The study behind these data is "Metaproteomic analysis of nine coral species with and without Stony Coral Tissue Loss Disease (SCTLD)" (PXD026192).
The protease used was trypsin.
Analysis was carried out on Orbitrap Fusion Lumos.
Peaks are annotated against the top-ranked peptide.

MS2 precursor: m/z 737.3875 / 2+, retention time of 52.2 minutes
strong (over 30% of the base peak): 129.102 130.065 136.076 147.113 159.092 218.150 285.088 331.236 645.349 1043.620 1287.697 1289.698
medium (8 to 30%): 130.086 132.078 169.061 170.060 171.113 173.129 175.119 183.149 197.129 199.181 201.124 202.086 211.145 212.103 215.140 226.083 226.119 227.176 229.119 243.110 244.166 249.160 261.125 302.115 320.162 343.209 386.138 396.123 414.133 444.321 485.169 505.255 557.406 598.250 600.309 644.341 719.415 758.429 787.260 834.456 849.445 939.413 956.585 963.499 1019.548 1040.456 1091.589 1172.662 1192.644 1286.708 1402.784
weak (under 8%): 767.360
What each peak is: 129.102 is y1-H2O, 130.086 is y1-NH3, 147.113 is y1, 159.092 is imm W, 201.124 is y2-NH3, 218.150 is y2, 302.115 is b2, 331.236 is y3, 444.321 is y4, 557.406 is y5, 644.341 is y12²⁺, 787.260 is b7-NH3, 956.585 is y9, 1043.620 is y10, 1172.662 is y11, 1287.697 is y12
Candidates:
1. WDESGNDIIILAK | 90%
Elemental formula: C66H104N16O22; Mass error: +6.3 ppm; Explained intensity: 39%; Precursor neutral mass: 1472.760 Da